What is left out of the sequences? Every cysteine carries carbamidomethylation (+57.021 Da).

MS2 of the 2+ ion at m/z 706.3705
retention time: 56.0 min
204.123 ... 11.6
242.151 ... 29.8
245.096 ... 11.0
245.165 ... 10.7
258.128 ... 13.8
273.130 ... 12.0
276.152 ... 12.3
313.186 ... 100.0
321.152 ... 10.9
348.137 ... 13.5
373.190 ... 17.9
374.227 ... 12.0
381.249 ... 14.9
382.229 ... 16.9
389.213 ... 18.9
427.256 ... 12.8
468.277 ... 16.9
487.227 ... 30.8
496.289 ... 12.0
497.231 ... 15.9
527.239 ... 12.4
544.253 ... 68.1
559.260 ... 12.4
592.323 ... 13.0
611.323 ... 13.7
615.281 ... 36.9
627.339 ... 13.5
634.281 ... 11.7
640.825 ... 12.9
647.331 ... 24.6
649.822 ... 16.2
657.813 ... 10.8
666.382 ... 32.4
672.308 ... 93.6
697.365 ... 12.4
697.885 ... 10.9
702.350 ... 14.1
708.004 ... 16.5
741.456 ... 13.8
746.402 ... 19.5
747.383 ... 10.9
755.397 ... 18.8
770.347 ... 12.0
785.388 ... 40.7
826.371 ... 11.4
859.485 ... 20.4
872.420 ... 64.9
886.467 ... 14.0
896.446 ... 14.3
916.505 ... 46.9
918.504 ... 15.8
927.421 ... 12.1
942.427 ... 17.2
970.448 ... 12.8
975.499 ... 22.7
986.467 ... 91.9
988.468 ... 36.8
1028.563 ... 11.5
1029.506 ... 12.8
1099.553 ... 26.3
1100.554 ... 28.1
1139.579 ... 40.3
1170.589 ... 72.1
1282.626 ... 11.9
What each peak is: b2+ at 242.151 | b3+ at 313.186 | y4+ at 487.227 | y5+ at 544.253 | y6+ at 615.281 | b6+ at 627.339 | y13-H2O++ at 640.825 | y13++ at 649.822 | y7+ at 672.308 | prec-H2O++ at 697.365 | y8+ at 785.388 | y9+ at 872.420 | y10+ at 986.467 | y11+ at 1099.553 | y11+ isotope at 1100.554 | y12+ at 1170.589
Assignment: IQALNSLGAGPFSH
Assignment confidence: very strong
Modifications: none | Formula: C63H98N18O19 | Mass error: +0.6 ppm | Cleavages seen: 10 of 13 | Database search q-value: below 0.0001 | Source protein: Fibronectin type-III domain-containing protein 3A (FNDC3A, Q9Y2H6) | Protein positions: 928-941 | Precursor neutral mass: 1410.726 Da

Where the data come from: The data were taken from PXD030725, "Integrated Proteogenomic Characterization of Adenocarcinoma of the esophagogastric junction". The sample is from Homo sapiens. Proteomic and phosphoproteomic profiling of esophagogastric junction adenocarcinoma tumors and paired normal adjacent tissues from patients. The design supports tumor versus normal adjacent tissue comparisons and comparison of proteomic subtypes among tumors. Conditions of this sample: material: esophagogastric junction tissue. Digestion was done with trypsin. Mass spectrometer: autoflex.